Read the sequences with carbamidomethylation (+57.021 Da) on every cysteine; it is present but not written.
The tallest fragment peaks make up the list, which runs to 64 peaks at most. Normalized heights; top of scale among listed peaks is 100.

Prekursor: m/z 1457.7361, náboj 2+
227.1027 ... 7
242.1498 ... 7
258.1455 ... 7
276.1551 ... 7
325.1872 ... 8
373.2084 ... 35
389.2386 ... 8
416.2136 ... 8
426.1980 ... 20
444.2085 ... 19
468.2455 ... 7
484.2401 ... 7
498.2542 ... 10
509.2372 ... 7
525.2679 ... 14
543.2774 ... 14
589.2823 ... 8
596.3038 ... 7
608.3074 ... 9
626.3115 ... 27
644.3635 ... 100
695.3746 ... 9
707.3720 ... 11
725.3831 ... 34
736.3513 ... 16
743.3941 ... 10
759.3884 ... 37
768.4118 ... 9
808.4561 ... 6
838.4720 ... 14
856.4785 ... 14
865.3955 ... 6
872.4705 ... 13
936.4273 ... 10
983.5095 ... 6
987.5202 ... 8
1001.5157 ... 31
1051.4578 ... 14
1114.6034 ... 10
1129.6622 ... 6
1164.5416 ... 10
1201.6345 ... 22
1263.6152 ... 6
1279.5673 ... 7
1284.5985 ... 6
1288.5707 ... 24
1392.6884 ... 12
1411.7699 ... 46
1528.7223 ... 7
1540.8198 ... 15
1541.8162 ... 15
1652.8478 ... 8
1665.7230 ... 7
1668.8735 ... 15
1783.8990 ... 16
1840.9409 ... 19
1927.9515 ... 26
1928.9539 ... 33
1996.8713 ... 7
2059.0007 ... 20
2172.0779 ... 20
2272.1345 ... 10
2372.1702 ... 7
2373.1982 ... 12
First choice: SADGLVTVLMSGN[Deamidated]QEPLSIEIDPSALEK (prob. 95%)
Formula: C125H208N30O47S
Calculated mass: 2913.4529 Da
Bond coverage: 17 of 27
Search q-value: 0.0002
Protein's organism: Synechocystis sp.
Observed mass: 2913.458 Da
Residues whose order the peaks leave open: S1-L5, T7-V8, S11-G12, P16-L17, P23-A25, E27-K28
Peak annotations:
227.1027	int(EP)
258.1455	y2-H2O
276.1551	y2
389.2386	y3
416.2136	a5
426.1980	b5-H2O
444.2085	b5
468.2455	int(QEPL)
498.2542	int(PSALE)
525.2679	b6-H2O
543.2774	b6
626.3115	b7-H2O
644.3635	y6
725.3831	b8-H2O
743.3941	b8
759.3884	y7
838.4720	b9-H2O
856.4785	b9
872.4705	y8
983.5095	y9-H2O
987.5202	b10
1001.5157	y9
1114.6034	y10
1201.6345	y11
1411.7699	y13
1540.8198	y14
1541.8162	y14+i
1668.8735	y15
1783.8990	y16
1927.9515	y18
1928.9539	y18+i
2059.0007	y19
2172.0779	y20

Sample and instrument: The sample is from Synechocystis sp. PCC 6803 substr. GT-I. Conditions of this sample: strain: PCC 6803 substrain GT-I; material: cells; medium: BG-11; setting: turbidostat photobioreactor, artificial day-night light regime, 7% CO2. Protease: trypsin. The measurements used Q Exactive HF as the mass spectrometer and HCD for fragmentation.